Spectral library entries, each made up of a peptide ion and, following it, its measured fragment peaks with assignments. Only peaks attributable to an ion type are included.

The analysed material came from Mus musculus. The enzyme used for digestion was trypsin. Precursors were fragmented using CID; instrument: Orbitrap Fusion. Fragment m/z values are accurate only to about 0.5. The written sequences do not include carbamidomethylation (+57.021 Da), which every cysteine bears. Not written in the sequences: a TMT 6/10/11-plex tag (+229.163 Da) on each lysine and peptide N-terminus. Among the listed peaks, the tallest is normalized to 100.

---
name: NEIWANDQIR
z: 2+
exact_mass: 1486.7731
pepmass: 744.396
masses: [344.3, 398.4, 416.4, 445.4, 473.4, 531.5, 558.5, 586.4, 628.4, 645.6, 716.5, 717.3, 735.8, 772.7, 843.6, 902.5, 957.6, 1015.7, 1055.6, 1072.6, 1073.7, 1126.7, 1144.7, 1183.7, 1200.7, 1313.8]
heights: [10, 7, 56, 10, 67, 4, 8, 49, 4, 7, 21, 3, 77, 36, 20, 50, 13, 47, 7, 100, 5, 6, 20, 5, 21, 20]
assignment: ["b1", "y3-H2O", "y3", "a2", "b2", "y4", "a3", "b3", "y5-NH3", "y5", "y6", "y6 M+1", "parent-H2O 2+", "b4", "b5", "y7", "b6", "y8", "b7-NH3", "b7", "b7 M+1", "y9-H2O", "y9", "b8-NH3", "b8", "b9"]
Match confidence: 0.99